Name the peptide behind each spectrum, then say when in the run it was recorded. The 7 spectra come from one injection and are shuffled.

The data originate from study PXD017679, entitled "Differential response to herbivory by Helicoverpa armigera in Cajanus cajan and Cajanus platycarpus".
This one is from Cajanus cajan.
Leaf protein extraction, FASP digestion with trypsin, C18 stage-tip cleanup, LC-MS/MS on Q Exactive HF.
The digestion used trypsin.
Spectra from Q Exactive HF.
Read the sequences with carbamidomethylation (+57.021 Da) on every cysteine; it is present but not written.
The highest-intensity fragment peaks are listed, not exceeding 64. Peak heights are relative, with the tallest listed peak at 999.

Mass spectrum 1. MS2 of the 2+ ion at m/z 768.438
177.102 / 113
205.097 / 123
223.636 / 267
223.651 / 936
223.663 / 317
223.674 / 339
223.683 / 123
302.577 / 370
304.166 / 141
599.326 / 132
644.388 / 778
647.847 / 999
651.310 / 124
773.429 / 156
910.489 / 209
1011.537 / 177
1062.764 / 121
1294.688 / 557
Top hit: IKPSVTHEPFKPR (confidence 99%)
Ions assigned:
177.102 / 113 unassigned
205.097 / 123 unassigned
223.636 / 267 unassigned
223.651 / 936 unassigned
223.663 / 317 unassigned
223.674 / 339 unassigned
223.683 / 123 unassigned
302.577 / 370 unassigned
304.166 / 141 unassigned
599.326 / 132 y10^2
644.388 / 778 y5
647.847 / 999 y11^2
651.310 / 124 internal-PSVTHE
773.429 / 156 y6
910.489 / 209 y7
1011.537 / 177 y8
1062.764 / 121 unassigned
1294.688 / 557 y11
tR = 33.9 min

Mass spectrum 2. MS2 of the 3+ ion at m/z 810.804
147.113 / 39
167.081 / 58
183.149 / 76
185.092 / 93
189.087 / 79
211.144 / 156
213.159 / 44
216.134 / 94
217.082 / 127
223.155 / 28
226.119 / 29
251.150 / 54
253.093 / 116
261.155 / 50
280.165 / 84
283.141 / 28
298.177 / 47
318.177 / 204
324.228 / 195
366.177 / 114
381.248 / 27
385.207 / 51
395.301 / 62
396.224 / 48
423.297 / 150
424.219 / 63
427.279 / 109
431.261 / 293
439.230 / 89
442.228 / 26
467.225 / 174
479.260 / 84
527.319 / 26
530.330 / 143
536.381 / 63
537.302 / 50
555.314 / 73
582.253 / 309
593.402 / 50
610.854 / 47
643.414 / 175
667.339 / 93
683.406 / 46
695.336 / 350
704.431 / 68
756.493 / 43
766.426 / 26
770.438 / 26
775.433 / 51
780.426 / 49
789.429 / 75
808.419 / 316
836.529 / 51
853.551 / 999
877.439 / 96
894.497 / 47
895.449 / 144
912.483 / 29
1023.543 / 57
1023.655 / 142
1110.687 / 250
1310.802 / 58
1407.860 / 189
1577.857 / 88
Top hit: SELHDLLSKPSLSGIPLLVLGNK (confidence 99%)
Ions assigned:
147.113 / 39 y1
167.081 / 58 internal-PS-H2O
183.149 / 76 internal-IP-CO
185.092 / 93 internal-PS
189.087 / 79 a2
211.144 / 156 internal-IP
213.159 / 44 internal-LV
216.134 / 94 y4^2
217.082 / 127 b2
223.155 / 28 internal-LH-CO
226.119 / 29 unassigned
251.150 / 54 internal-LH
253.093 / 116 internal-HD
261.155 / 50 y2
280.165 / 84 internal-PSL-H2O
283.141 / 28 unassigned
298.177 / 47 internal-PSL
318.177 / 204 y3
324.228 / 195 internal-IPL
366.177 / 114 internal-LHD
381.248 / 27 internal-GIPL
385.207 / 51 internal-PSLS
395.301 / 62 unassigned
396.224 / 48 unassigned
423.297 / 150 internal-PLLV
424.219 / 63 unassigned
427.279 / 109 y8^2
431.261 / 293 y4
439.230 / 89 a4
442.228 / 26 internal-PSLSG
467.225 / 174 b4
479.260 / 84 internal-LHDL
527.319 / 26 unassigned
530.330 / 143 y5
536.381 / 63 internal-PLLVL
537.302 / 50 unassigned
555.314 / 73 internal-PSLSGI
582.253 / 309 b5
593.402 / 50 internal-PLLVLG
610.854 / 47 unassigned
643.414 / 175 y6
667.339 / 93 a6
683.406 / 46 unassigned
695.336 / 350 b6
704.431 / 68 y14^2
756.493 / 43 y7
766.426 / 26 unassigned
770.438 / 26 unassigned
775.433 / 51 unassigned
780.426 / 49 b15-H2O^2
789.429 / 75 b15^2
808.419 / 316 b7
836.529 / 51 y8-NH3
853.551 / 999 y8
877.439 / 96 b8-H2O
894.497 / 47 b17^2
895.449 / 144 b8
912.483 / 29 unassigned
1023.543 / 57 b9
1023.655 / 142 y10
1110.687 / 250 y11
1310.802 / 58 y13
1407.860 / 189 y14
1577.857 / 88 b15
tR = 106.9 min

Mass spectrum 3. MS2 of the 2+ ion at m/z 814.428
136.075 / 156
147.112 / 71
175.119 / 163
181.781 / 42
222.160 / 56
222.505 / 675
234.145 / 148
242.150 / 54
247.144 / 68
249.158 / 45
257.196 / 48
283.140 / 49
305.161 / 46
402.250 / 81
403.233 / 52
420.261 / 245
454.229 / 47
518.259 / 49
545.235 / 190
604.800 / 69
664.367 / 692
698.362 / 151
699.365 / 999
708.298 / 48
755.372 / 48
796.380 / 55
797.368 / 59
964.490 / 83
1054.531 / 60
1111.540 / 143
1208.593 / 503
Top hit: KKYPGGAFDPLGYSK (confidence 99%)
Ions assigned:
136.075 / 156 immonium Y
147.112 / 71 y1
175.119 / 163 unassigned
181.781 / 42 unassigned
222.160 / 56 unassigned
222.505 / 675 unassigned
234.145 / 148 y2
242.150 / 54 unassigned
247.144 / 68 unassigned
249.158 / 45 unassigned
257.196 / 48 b2
283.140 / 49 internal-PGGA
305.161 / 46 unassigned
402.250 / 81 b3-H2O
403.233 / 52 b3-NH3
420.261 / 245 b3
454.229 / 47 y4
518.259 / 49 internal-PLGYS
545.235 / 190 internal-PGGAFD
604.800 / 69 y12^2
664.367 / 692 y6
698.362 / 151 unassigned
699.365 / 999 unassigned
708.298 / 48 unassigned
755.372 / 48 unassigned
796.380 / 55 unassigned
797.368 / 59 unassigned
964.490 / 83 b9
1054.531 / 60 unassigned
1111.540 / 143 y11
1208.593 / 503 y12
tR = 54.9 min

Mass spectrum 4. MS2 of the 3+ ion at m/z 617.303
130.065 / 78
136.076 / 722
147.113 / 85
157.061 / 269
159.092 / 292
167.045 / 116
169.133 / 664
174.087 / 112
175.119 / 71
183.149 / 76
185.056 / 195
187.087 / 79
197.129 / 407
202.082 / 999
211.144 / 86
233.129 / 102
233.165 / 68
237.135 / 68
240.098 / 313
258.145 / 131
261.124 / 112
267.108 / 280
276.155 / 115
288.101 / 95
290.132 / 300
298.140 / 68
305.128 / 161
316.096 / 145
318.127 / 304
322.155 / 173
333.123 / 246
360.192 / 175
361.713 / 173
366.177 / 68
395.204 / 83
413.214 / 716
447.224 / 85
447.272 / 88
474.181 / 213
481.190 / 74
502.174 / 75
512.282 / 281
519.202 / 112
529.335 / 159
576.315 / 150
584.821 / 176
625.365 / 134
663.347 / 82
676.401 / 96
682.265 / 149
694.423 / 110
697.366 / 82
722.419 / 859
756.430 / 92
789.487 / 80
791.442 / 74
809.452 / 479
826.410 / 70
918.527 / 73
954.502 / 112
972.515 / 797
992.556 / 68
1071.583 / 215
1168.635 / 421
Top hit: SNMWYPVYSPLVHEK (confidence 99%)
Ions assigned:
130.065 / 78 unassigned
136.076 / 722 immonium Y
147.113 / 85 y1
157.061 / 269 unassigned
159.092 / 292 immonium W
167.045 / 116 unassigned
169.133 / 664 internal-PV-CO
174.087 / 112 a2
175.119 / 71 unassigned
183.149 / 76 internal-PL-CO
185.056 / 195 b2-NH3
187.087 / 79 unassigned
197.129 / 407 internal-PV
202.082 / 999 b2
211.144 / 86 internal-PL
233.129 / 102 internal-YP-CO
233.165 / 68 unassigned
237.135 / 68 internal-VH
240.098 / 313 unassigned
258.145 / 131 y2-H2O
261.124 / 112 internal-YP
267.108 / 280 internal-HE
276.155 / 115 y2
288.101 / 95 unassigned
290.132 / 300 internal-MW-CO
298.140 / 68 unassigned
305.128 / 161 a3
316.096 / 145 b3-NH3
318.127 / 304 internal-MW
322.155 / 173 unassigned
333.123 / 246 b3
360.192 / 175 internal-YPV
361.713 / 173 y6^2
366.177 / 68 internal-VHE
395.204 / 83 y3-H2O
413.214 / 716 y3
447.224 / 85 internal-PVYS
447.272 / 88 internal-PLVH
474.181 / 213 unassigned
481.190 / 74 internal-MWY
502.174 / 75 b4-NH3
512.282 / 281 y4
519.202 / 112 b4
529.335 / 159 unassigned
576.315 / 150 internal-PLVHE
584.821 / 176 y10^2
625.365 / 134 y5
663.347 / 82 unassigned
676.401 / 96 unassigned
682.265 / 149 b5
694.423 / 110 unassigned
697.366 / 82 unassigned
722.419 / 859 y6
756.430 / 92 unassigned
789.487 / 80 unassigned
791.442 / 74 y7-H2O
809.452 / 479 y7
826.410 / 70 unassigned
918.527 / 73 unassigned
954.502 / 112 y8-H2O
972.515 / 797 y8
992.556 / 68 unassigned
1071.583 / 215 y9
1168.635 / 421 y10
tR = 82.2 min

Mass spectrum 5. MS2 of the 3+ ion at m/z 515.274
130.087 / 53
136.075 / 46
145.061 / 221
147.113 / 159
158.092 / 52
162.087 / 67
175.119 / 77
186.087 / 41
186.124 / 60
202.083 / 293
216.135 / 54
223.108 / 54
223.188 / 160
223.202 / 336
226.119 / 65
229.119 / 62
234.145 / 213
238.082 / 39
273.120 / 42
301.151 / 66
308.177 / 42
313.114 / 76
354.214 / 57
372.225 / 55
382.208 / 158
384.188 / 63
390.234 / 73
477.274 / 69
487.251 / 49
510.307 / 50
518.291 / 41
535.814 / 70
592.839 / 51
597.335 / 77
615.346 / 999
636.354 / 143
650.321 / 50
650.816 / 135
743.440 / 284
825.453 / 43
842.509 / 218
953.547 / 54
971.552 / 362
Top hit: SGQSNVEVKPQGVSK (confidence 99%)
Ions assigned:
130.087 / 53 y1-NH3
136.075 / 46 unassigned
145.061 / 221 b2
147.113 / 159 y1
158.092 / 52 internal-GQ-CO
162.087 / 67 unassigned
175.119 / 77 unassigned
186.087 / 41 internal-GQ
186.124 / 60 unassigned
202.083 / 293 internal-SN
216.135 / 54 y2-H2O
223.108 / 54 unassigned
223.188 / 160 unassigned
223.202 / 336 unassigned
226.119 / 65 internal-PQ
229.119 / 62 internal-VE
234.145 / 213 y2
238.082 / 39 unassigned
273.120 / 42 b3
301.151 / 66 internal-SNV
308.177 / 42 y6^2
313.114 / 76 unassigned
354.214 / 57 internal-KPQ
372.225 / 55 y7^2
382.208 / 158 internal-PQGV
384.188 / 63 unassigned
390.234 / 73 y4
477.274 / 69 y9-H2O^2
487.251 / 49 unassigned
510.307 / 50 unassigned
518.291 / 41 y5
535.814 / 70 y10^2
592.839 / 51 y11^2
597.335 / 77 y6-H2O
615.346 / 999 y6
636.354 / 143 y12^2
650.321 / 50 unassigned
650.816 / 135 unassigned
743.440 / 284 y7
825.453 / 43 unassigned
842.509 / 218 y8
953.547 / 54 y9-H2O
971.552 / 362 y9
tR = 27.9 min

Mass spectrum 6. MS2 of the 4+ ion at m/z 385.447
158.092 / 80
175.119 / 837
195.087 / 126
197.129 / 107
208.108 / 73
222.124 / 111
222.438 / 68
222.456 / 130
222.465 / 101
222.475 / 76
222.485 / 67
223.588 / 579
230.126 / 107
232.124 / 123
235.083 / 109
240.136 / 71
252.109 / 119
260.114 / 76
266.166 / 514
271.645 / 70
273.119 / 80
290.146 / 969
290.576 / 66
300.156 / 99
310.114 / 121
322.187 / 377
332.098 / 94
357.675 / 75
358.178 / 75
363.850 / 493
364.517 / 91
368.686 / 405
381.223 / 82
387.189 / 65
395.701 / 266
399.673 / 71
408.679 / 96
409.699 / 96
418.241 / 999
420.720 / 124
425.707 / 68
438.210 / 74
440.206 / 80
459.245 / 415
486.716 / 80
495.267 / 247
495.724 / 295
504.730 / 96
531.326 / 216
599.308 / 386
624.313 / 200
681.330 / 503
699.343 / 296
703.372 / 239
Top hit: EIRNEGHGDLKDR (confidence 99%)
Ions assigned:
158.092 / 80 y1-NH3
175.119 / 837 y1
195.087 / 126 internal-GH
197.129 / 107 unassigned
208.108 / 73 unassigned
222.124 / 111 unassigned
222.438 / 68 unassigned
222.456 / 130 unassigned
222.465 / 101 unassigned
222.475 / 76 unassigned
222.485 / 67 unassigned
223.588 / 579 unassigned
230.126 / 107 unassigned
232.124 / 123 unassigned
235.083 / 109 unassigned
240.136 / 71 unassigned
252.109 / 119 internal-GHG
260.114 / 76 unassigned
266.166 / 514 y4^2
271.645 / 70 unassigned
273.119 / 80 y2-NH3
290.146 / 969 y2
290.576 / 66 unassigned
300.156 / 99 unassigned
310.114 / 121 internal-HGD
322.187 / 377 unassigned
332.098 / 94 unassigned
357.675 / 75 unassigned
358.178 / 75 unassigned
363.850 / 493 unassigned
364.517 / 91 unassigned
368.686 / 405 unassigned
381.223 / 82 b3-H2O
387.189 / 65 unassigned
395.701 / 266 unassigned
399.673 / 71 unassigned
408.679 / 96 unassigned
409.699 / 96 b7-H2O^2
418.241 / 999 y3
420.720 / 124 y7^2
425.707 / 68 unassigned
438.210 / 74 b8-H2O^2
440.206 / 80 unassigned
459.245 / 415 unassigned
486.716 / 80 unassigned
495.267 / 247 b4-H2O
495.724 / 295 b9-H2O^2
504.730 / 96 b9^2
531.326 / 216 y4
599.308 / 386 unassigned
624.313 / 200 b5-H2O
681.330 / 503 b6-H2O
699.343 / 296 b6
703.372 / 239 y6
tR = 16.5 min

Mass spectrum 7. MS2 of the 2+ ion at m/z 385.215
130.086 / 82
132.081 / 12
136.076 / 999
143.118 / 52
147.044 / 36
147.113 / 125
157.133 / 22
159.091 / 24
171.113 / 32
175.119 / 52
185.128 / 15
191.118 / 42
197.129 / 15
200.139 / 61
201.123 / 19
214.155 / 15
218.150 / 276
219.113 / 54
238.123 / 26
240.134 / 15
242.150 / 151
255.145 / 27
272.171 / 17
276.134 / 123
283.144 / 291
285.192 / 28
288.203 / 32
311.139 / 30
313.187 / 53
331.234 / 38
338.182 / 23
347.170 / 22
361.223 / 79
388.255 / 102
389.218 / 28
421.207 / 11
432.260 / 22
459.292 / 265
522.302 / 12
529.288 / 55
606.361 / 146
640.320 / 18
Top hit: YFAGIAK (confidence 99%)
Ions assigned:
130.086 / 82 y1-NH3
132.081 / 12 unassigned
136.076 / 999 immonium Y
143.118 / 52 internal-GI-CO
147.044 / 36 unassigned
147.113 / 125 y1
157.133 / 22 internal-IA-CO
159.091 / 24 unassigned
171.113 / 32 internal-GI
175.119 / 52 unassigned
185.128 / 15 internal-IA
191.118 / 42 internal-FA-CO
197.129 / 15 unassigned
200.139 / 61 y2-H2O
201.123 / 19 y2-NH3
214.155 / 15 unassigned
218.150 / 276 y2
219.113 / 54 internal-FA
238.123 / 26 unassigned
240.134 / 15 unassigned
242.150 / 151 internal-AGI
255.145 / 27 unassigned
272.171 / 17 unassigned
276.134 / 123 internal-FAG
283.144 / 291 a2
285.192 / 28 unassigned
288.203 / 32 unassigned
311.139 / 30 b2
313.187 / 53 internal-AGIA
331.234 / 38 y3
338.182 / 23 unassigned
347.170 / 22 unassigned
361.223 / 79 unassigned
388.255 / 102 y4
389.218 / 28 internal-FAGI
421.207 / 11 unassigned
432.260 / 22 unassigned
459.292 / 265 y5
522.302 / 12 unassigned
529.288 / 55 unassigned
606.361 / 146 y6
640.320 / 18 unassigned
tR = 45.3 min